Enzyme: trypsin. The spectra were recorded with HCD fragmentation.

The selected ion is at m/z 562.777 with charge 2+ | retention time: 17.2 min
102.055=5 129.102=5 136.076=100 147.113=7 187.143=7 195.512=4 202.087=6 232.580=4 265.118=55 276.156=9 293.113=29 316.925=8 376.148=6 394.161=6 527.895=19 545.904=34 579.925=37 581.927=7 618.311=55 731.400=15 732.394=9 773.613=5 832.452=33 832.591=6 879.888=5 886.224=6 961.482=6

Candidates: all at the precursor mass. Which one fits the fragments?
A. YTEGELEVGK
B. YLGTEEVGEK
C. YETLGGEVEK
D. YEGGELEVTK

C = YETLGGEVEK. The b and y ion matches total 5 for A, 3 for B, 8 for C and 4 for D.

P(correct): 0.99
Assignments: 102.055 [imm E]; 129.102 [y1-H2O]; 136.076 [imm Y]; 147.113 [y1]; 265.118 [a2]; 276.156 [y2]; 293.113 [b2]; 376.148 [b3-H2O]; 394.161 [b3]; 618.311 [y6]; 731.400 [y7]; 832.452 [y8]; 961.482 [y9]